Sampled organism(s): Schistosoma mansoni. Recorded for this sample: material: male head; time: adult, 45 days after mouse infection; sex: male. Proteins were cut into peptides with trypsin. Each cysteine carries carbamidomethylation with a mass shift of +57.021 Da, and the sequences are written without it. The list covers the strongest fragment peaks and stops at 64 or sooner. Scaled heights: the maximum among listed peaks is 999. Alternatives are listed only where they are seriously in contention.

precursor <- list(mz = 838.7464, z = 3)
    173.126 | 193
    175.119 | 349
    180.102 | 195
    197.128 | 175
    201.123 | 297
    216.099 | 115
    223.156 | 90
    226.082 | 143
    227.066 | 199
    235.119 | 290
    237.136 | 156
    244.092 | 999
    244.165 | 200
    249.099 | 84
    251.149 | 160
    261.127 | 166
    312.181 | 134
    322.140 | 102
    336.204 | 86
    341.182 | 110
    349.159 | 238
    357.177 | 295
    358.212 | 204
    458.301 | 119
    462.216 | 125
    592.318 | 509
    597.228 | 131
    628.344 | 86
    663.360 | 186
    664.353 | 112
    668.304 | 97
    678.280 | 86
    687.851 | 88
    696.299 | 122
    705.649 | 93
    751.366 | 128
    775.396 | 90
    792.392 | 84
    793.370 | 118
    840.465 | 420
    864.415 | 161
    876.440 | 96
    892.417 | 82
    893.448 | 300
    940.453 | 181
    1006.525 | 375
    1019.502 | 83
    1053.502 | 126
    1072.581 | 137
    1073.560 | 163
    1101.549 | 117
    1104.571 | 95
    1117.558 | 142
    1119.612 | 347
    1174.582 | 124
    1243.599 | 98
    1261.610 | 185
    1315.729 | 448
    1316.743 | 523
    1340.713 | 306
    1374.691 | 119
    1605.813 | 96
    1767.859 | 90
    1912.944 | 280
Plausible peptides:
1. DQLM(+15.99)VNSEEHPVLLTEAPHNPK (almost certain)
Elemental formula: C108H172N30O37S
Calculated monoisotopic mass: 2513.2220 Da
Matched intensity: 39%
Backbone bonds with an ion: 11 of 21
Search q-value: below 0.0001
Measured neutral mass: 2513.217 Da
Labelled peaks: 244.09 (b2) | 592.32 (y5) | 1315.73 (y12) | 1006.53 (y9) | 1119.61 (y10) | 893.45 (y8) | 357.18 (b3) | 349.16 (int(PHN)) | 358.21 (y3) | 244.17 (y2) | 227.07 (b2-NH3) | 663.36 (y6) | 226.08 (b2-H2O) | 216.10 (a2) | 341.18 (y3-NH3) | 792.39 (y7)